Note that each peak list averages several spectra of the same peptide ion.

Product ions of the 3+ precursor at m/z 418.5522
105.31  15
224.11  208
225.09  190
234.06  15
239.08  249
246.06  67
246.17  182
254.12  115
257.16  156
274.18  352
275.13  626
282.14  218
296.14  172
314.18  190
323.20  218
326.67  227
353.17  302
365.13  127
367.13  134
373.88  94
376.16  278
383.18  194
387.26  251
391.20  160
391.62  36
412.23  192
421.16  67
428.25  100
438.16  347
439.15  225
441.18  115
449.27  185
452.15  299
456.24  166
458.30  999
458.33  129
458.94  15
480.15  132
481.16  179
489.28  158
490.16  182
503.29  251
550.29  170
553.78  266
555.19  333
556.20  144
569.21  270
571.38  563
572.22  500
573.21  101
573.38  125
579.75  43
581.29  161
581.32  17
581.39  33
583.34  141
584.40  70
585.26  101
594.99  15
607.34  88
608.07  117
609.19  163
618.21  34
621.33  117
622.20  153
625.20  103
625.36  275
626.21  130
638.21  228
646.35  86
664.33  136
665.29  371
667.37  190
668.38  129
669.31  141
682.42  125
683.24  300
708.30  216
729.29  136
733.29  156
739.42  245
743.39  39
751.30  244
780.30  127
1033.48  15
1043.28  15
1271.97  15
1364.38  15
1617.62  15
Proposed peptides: {"MNHDGQLALVR": "99%"}
PTMs: none; Molecular formula: C52H88N18O16S; Monoisotopic mass: 1252.6346 Da; Bond coverage: 5 of 10; Residues whose order the peaks leave open: M1-G5, V10-R11
Fragment annotation: y2 (274.18), y3 (387.26), y4 (458.30), y5 (571.38), b5 (555.19), b6 (683.24), y2-NH3 (257.16), y7-NH3 (739.42), b3-H2O (365.13), b4-H2O (480.15), internal NHD (367.13), internal HDGQ (438.16)

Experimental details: Sample organism: Zea mays. Fragmentation was done with CID.